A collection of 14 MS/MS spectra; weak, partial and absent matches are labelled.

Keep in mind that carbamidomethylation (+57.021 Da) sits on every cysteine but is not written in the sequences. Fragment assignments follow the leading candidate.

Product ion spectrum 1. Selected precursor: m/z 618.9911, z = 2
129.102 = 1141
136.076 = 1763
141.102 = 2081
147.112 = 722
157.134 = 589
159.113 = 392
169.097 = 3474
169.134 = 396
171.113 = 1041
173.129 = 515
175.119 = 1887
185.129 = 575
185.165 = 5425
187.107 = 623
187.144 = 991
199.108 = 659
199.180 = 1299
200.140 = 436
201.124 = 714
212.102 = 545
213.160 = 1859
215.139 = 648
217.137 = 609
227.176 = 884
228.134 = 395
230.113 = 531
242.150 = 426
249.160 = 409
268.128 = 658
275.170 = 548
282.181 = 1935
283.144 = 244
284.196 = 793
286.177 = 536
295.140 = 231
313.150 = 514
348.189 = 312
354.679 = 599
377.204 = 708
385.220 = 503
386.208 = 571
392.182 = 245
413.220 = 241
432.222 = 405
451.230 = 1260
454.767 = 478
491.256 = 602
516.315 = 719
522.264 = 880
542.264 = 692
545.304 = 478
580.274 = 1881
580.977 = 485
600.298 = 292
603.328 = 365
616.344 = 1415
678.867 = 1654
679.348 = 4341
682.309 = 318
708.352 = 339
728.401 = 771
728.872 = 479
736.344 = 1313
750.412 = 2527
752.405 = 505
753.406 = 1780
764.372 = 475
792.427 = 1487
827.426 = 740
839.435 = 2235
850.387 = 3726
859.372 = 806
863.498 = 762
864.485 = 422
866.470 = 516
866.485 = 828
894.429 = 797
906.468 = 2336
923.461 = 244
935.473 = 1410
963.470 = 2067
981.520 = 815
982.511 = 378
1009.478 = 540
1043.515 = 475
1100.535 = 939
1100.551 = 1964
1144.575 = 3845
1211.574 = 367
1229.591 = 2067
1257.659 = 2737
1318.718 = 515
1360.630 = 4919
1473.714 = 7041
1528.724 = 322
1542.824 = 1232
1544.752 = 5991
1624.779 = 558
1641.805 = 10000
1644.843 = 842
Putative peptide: no reliable match
Observed mass: 1235.968 Da

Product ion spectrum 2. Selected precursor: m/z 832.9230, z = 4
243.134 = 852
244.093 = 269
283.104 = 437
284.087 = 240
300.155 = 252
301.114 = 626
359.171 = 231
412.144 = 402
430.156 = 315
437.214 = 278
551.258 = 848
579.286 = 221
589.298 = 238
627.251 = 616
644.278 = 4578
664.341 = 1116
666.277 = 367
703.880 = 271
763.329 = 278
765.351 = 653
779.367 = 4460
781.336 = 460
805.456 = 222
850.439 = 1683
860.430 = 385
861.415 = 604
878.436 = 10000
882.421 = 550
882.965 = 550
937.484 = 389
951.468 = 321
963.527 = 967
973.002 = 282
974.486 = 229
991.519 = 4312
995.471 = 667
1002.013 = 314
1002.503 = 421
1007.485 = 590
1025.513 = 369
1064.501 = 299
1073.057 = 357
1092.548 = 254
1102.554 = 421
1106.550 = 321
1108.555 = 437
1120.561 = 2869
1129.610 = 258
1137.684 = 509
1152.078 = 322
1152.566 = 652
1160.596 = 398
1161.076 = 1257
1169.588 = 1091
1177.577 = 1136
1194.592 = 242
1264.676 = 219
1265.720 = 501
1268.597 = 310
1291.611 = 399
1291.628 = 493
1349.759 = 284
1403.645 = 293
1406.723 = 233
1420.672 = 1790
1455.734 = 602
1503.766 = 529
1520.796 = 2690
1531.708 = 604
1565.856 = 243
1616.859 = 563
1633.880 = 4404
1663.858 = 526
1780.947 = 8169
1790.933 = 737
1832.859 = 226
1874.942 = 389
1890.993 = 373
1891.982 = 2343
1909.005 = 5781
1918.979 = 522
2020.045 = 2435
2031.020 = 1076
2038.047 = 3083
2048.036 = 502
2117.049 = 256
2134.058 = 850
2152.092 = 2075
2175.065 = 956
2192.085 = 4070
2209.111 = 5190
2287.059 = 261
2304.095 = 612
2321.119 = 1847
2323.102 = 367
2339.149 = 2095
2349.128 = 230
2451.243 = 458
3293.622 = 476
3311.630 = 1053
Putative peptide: unknown
Observed mass: 3327.663 Da

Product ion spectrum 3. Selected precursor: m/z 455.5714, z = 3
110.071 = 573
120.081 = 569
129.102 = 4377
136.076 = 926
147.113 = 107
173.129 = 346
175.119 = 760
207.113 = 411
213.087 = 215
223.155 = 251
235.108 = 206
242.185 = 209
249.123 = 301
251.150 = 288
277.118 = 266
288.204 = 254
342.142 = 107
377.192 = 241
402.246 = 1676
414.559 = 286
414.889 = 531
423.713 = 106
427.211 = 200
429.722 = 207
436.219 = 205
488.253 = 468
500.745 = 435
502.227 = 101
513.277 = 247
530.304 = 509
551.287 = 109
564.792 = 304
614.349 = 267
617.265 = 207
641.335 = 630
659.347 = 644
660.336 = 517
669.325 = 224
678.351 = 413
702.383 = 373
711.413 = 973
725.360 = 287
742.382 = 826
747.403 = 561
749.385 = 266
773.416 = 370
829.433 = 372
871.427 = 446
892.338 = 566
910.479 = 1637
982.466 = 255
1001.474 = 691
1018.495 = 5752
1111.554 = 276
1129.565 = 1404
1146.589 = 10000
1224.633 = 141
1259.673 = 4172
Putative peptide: not identified
Observed mass: 1363.692 Da

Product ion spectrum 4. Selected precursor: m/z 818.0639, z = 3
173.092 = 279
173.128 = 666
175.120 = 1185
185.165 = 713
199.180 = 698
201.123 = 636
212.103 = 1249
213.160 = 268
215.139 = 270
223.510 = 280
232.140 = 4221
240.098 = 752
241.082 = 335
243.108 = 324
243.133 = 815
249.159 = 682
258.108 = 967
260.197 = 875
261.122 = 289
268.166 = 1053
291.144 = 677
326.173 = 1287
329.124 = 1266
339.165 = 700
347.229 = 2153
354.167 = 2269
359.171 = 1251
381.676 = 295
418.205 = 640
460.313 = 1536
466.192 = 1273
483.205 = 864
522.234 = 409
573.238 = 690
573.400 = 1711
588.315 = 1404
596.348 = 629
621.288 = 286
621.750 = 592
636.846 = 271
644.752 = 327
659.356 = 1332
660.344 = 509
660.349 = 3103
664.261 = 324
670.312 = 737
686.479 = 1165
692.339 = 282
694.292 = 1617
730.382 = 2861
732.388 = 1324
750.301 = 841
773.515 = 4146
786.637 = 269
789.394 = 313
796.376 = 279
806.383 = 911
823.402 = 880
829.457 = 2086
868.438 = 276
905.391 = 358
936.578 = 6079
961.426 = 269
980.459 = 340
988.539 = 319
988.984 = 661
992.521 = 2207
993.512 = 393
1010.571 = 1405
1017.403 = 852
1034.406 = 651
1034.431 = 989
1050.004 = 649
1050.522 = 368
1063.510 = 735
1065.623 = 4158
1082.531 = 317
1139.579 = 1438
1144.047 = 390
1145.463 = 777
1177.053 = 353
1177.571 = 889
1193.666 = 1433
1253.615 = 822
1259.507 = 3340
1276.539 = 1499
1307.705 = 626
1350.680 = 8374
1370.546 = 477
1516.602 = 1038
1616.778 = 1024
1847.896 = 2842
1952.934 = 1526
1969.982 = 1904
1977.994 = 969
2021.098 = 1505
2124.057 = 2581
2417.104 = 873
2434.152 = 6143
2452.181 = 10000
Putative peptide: not identified
Observed mass: 2451.170 Da

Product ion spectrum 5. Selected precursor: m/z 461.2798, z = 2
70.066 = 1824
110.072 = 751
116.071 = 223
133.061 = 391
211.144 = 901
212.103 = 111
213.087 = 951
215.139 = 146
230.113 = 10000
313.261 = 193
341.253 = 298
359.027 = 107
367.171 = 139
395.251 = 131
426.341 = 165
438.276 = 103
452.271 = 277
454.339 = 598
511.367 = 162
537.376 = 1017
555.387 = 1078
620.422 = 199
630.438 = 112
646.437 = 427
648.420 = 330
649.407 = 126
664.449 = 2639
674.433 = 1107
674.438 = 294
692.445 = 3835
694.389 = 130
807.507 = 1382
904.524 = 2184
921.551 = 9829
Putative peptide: no reliable match
Observed mass: 920.545 Da

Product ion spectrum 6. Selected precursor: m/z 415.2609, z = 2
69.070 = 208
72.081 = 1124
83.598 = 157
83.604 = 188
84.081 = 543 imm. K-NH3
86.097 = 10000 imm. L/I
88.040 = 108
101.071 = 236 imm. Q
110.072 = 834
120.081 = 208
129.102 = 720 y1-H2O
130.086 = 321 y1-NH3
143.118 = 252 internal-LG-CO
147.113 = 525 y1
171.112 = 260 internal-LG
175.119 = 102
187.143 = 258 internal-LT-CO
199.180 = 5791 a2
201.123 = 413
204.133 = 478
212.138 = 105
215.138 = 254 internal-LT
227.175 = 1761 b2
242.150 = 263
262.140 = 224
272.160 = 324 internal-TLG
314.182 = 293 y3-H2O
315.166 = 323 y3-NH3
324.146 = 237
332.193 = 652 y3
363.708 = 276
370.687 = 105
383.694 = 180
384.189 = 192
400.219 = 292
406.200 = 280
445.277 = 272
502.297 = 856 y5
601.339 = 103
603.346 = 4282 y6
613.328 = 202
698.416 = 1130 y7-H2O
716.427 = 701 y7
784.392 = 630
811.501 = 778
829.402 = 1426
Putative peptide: ILTLGGQK
Conf.: 0.80
Could also be: ILTGLGQK (0.05)
The peaks leave doubt about the order of one residue pair.
Observed mass: 828.507 Da

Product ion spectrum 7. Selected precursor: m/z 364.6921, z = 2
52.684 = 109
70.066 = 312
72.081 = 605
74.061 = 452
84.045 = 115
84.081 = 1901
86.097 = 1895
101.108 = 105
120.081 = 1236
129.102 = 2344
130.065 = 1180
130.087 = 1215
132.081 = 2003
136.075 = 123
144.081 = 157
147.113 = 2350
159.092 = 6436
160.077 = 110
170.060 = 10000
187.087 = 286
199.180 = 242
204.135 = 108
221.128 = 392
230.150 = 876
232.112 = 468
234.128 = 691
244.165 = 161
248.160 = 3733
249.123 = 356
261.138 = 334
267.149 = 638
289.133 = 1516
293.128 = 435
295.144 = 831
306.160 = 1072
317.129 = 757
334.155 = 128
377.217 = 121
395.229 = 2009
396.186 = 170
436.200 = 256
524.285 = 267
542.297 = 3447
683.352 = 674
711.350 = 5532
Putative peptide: not identified
Observed mass: 727.370 Da

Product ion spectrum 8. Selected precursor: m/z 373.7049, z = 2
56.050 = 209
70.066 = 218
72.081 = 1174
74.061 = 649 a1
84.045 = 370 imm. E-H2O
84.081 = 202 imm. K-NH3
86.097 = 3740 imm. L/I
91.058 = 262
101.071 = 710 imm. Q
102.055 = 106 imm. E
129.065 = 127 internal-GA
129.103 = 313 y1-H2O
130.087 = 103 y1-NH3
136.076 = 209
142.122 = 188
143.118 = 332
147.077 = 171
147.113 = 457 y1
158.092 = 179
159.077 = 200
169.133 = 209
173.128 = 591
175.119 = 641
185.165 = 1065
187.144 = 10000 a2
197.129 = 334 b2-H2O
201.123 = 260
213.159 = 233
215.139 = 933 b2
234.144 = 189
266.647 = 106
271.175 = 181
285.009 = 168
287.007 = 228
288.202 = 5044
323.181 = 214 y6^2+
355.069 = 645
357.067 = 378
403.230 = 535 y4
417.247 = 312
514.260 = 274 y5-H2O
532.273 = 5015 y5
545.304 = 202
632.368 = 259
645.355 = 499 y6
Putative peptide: TLEGAQK
Conf.: 0.70
Observed mass: 745.395 Da

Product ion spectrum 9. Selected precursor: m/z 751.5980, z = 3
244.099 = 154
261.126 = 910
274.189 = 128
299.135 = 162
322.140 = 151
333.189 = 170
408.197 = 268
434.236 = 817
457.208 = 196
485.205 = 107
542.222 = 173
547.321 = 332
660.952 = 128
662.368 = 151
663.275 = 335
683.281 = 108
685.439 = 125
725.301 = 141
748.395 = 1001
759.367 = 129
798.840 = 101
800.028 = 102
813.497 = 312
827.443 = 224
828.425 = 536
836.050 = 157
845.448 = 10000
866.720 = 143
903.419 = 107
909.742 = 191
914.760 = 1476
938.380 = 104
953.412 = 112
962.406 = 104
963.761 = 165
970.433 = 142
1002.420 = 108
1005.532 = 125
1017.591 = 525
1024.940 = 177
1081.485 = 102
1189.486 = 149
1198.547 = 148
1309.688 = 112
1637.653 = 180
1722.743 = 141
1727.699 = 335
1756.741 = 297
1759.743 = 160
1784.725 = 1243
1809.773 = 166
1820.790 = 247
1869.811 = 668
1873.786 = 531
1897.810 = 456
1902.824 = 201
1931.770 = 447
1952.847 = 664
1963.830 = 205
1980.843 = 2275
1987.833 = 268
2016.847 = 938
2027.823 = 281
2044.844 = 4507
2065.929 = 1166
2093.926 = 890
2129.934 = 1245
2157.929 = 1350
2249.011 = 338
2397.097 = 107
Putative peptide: no confident match
Observed mass: 2251.772 Da

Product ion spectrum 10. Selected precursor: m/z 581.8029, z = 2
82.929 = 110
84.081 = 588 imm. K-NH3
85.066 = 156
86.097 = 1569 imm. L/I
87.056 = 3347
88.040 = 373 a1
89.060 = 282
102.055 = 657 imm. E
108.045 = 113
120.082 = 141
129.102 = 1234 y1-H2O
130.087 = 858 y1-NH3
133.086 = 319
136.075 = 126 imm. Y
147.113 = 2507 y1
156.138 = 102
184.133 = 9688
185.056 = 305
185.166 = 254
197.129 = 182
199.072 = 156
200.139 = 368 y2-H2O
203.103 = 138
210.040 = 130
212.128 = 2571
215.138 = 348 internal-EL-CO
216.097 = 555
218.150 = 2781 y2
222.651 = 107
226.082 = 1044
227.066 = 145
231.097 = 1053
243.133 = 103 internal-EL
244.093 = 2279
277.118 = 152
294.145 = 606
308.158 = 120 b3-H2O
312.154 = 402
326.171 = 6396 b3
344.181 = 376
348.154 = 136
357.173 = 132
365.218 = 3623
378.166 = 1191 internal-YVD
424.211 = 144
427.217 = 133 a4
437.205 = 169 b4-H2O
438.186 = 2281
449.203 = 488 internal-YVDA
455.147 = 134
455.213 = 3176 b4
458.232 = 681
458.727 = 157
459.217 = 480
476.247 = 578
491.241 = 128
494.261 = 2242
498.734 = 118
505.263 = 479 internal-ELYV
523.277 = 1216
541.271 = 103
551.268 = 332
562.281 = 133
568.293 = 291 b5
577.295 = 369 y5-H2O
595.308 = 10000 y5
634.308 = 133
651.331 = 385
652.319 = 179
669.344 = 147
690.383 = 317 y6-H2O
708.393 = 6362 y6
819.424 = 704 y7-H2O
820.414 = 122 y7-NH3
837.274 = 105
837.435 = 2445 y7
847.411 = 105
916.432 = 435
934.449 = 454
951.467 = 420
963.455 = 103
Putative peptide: DIPELYVDAK
Conf.: 0.25
Could also be: DIPEYLVDAK (0.15)
The peaks leave doubt about the order of one residue pair.
Observed mass: 1161.591 Da

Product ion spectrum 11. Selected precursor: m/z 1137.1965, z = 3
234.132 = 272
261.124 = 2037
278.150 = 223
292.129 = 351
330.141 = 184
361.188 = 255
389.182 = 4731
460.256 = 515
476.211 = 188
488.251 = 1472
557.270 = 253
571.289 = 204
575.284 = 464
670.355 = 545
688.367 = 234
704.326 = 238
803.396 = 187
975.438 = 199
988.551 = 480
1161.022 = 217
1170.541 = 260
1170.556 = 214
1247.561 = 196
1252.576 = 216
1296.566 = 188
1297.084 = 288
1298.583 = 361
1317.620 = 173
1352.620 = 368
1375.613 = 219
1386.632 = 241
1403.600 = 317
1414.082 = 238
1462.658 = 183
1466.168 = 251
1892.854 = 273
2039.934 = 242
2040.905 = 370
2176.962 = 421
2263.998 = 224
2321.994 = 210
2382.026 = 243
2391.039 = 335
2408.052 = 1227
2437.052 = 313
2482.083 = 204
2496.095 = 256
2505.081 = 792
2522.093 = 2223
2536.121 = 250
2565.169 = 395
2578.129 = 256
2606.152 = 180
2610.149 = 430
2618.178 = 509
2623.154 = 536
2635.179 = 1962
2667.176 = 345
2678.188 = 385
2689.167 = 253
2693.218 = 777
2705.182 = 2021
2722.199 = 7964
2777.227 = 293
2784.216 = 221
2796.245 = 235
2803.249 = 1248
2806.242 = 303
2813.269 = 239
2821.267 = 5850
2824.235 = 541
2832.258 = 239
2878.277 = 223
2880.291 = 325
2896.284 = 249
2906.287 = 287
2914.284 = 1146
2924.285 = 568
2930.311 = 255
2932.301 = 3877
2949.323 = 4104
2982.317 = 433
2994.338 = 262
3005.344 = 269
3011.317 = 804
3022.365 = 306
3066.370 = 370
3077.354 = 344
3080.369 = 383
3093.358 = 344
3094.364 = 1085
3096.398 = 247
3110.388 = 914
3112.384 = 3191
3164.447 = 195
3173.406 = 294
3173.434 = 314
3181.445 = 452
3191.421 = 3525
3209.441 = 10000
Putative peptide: no reliable match
Observed mass: 3408.568 Da

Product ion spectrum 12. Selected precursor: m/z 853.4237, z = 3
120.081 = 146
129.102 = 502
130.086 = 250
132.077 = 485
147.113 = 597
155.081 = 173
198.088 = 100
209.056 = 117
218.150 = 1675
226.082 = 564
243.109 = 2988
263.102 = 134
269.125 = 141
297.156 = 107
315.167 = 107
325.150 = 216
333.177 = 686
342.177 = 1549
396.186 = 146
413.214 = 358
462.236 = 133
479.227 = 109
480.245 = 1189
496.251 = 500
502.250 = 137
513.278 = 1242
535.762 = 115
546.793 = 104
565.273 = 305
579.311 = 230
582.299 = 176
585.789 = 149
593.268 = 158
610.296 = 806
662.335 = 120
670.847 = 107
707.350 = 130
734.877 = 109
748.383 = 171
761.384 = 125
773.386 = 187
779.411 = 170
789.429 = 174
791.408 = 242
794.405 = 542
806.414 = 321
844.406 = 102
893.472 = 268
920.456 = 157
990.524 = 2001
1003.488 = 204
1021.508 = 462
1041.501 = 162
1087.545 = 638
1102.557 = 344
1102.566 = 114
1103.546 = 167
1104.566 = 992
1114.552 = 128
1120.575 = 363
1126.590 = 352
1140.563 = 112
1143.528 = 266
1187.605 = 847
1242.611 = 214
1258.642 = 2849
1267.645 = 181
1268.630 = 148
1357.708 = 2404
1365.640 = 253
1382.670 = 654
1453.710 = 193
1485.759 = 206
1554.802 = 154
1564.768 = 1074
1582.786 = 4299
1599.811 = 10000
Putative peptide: unknown
Observed mass: 2557.249 Da

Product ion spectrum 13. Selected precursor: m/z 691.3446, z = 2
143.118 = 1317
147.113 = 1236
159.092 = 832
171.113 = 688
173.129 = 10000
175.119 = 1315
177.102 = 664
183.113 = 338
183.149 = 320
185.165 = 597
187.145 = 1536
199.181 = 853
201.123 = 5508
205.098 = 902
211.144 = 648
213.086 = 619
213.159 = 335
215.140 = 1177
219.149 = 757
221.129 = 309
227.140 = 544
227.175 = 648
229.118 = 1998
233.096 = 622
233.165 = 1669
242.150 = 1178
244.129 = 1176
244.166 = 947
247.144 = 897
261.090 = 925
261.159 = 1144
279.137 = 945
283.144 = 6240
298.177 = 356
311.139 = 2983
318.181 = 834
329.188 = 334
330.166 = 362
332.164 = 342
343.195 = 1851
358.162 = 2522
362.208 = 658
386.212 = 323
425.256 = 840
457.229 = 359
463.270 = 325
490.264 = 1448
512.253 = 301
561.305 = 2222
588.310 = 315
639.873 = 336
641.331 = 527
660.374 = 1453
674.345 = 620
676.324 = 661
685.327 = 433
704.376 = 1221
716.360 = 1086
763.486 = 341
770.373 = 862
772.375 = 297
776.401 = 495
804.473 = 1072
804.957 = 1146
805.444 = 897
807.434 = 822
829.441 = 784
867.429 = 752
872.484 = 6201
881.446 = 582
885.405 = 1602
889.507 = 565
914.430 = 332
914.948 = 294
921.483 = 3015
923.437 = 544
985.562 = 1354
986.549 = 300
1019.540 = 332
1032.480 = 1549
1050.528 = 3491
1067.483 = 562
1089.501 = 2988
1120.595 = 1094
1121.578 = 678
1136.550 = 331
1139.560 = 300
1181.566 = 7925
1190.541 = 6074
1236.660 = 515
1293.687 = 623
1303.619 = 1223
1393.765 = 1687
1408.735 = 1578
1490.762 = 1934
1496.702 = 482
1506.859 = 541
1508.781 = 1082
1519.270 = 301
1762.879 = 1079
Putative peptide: no reliable match
Observed mass: 1380.675 Da

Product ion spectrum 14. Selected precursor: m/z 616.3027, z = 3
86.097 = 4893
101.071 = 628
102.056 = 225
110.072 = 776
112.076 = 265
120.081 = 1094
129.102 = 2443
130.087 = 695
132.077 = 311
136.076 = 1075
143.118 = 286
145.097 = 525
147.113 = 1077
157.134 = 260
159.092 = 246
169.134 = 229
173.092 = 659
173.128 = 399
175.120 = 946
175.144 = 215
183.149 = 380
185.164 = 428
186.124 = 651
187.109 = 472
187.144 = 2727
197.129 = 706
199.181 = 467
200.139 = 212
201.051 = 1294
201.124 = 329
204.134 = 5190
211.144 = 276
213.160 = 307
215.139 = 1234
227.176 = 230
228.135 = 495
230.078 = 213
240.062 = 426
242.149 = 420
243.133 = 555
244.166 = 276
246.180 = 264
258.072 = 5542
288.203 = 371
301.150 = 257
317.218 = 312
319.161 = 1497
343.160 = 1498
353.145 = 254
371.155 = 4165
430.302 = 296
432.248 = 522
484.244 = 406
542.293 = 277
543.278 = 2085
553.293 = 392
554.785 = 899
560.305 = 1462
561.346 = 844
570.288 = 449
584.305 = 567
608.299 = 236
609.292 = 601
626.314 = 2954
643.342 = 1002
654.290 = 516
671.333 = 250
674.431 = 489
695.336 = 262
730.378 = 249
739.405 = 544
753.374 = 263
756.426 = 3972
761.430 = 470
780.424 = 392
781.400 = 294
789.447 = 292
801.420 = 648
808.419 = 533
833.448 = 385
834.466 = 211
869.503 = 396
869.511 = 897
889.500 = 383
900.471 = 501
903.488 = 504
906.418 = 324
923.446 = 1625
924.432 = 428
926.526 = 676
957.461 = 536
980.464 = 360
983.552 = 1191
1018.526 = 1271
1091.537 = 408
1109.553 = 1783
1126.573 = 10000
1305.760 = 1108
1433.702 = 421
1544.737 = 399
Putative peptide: unidentified
Observed mass: 1845.886 Da

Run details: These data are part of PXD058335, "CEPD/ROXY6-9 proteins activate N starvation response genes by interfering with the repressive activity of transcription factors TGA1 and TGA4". Taxonomy: Arabidopsis thaliana. Protease: trypsin. The mass spectrometer used for acquisition was Q Exactive HF. Fragment m/z values are singly charged equivalents where a charge could be assigned, and as recorded otherwise.